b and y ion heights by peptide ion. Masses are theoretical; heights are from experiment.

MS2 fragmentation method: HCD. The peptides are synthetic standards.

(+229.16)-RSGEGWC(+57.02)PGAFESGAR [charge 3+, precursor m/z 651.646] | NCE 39
(175.119, 500) (y(1))
(193.639, 30) (b(1)^2+)
(246.156, 50) (y(2))
(265.666, 20) (b(3)^2+)
(303.178, 60) (y(3))
(330.187, 200) (b(4)^2+)
(358.698, 250) (b(5)^2+)
(386.271, 60) (b(1))
(390.210, 440) (y(4))
(446.220, 190) (y(9)^2+)
(451.738, 200) (b(6)^2+)
(519.252, 250) (y(5))
(526.235, 30) (y(10)^2+)
(531.753, 440) (b(7)^2+)
(580.279, 30) (b(8)^2+)
(608.790, 320) (b(9)^2+)
(644.309, 190) (b(10)^2+)
(659.367, 100) (b(4))
(666.321, 400) (y(6))
(716.389, 190) (b(5))
(717.843, 40) (b(11)^2+)
(737.358, 240) (y(7))
(782.364, 50) (b(12)^2+)
(794.379, 460) (y(8))
(825.880, 20) (b(13)^2+)
(891.432, 999) (y(9))
(902.468, 150) (b(6))
(1051.463, 80) (y(10))
(1062.499, 30) (b(7))

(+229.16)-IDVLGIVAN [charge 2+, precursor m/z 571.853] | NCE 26
(133.061, 200) (y(1))
(204.098, 230) (y(2))
(303.166, 50) (y(3))
(458.281, 20) (b(2))
(557.350, 30) (b(3))
(670.434, 70) (b(4))
(727.455, 529) (b(5))
(840.539, 999) (b(6))
(939.608, 460) (b(7))
(1010.645, 140) (b(8))

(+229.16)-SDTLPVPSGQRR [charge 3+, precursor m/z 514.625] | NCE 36
(175.119, 170) (y(1))
(258.654, 20) (y(4)^2+)
(317.202, 20) (b(1))
(350.696, 440) (y(6)^2+)
(432.229, 140) (b(2))
(448.757, 130) (y(8)^2+)
(516.300, 20) (y(4))
(533.277, 420) (b(3))
(555.823, 120) (y(10)^2+)
(603.332, 60) (y(5))
(613.336, 20) (y(11)^2+)
(646.361, 999) (b(4))
(684.378, 150) (b(11)^2+)
(700.385, 440) (y(6))
(743.414, 70) (b(5))
(799.453, 30) (y(7))
(842.482, 130) (b(6))
(896.506, 60) (y(8))